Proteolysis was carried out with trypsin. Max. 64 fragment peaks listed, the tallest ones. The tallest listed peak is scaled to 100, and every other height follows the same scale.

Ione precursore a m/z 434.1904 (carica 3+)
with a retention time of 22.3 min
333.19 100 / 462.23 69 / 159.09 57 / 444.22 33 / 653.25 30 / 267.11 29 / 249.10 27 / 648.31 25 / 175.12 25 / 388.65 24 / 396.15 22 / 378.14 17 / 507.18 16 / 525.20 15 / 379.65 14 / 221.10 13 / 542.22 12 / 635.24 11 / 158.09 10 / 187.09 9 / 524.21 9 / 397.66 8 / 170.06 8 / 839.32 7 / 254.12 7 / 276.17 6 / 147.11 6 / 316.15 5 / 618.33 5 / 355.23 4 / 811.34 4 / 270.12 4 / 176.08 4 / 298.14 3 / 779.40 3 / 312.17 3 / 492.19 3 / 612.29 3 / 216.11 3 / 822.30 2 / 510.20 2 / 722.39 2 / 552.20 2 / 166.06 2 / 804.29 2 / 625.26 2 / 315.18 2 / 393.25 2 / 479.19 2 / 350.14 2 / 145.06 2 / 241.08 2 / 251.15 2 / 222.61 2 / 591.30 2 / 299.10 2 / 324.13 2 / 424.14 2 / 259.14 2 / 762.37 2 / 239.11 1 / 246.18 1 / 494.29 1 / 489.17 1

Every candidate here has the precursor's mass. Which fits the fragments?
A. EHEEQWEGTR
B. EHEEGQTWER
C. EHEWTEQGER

A, namely EHEEQWEGTR. Matches among the b and y ions: 10 for A, 6 for B and 3 for C.

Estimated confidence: near certain
Ion assignments: {"333.19": "y3", "462.23": "y4", "159.09": "imm(W)", "444.22": "y4-H2O", "653.25": "b5", "267.11": "b2", "249.10": "b2-H2O", "648.31": "y5", "175.12": "y1", "396.15": "b3", "378.14": "b3-H2O", "507.18": "b4-H2O", "525.20": "b4", "635.24": "b5-H2O", "158.09": "y1-NH3", "524.21": "internal-HEEQ", "839.32": "b6", "276.17": "y2", "316.15": "y5-NH3^2+", "811.34": "a6", "822.30": "b6-NH3", "625.26": "a5", "315.18": "y3-H2O", "222.61": "y4-H2O^2+", "259.14": "y2-NH3", "239.11": "a2"}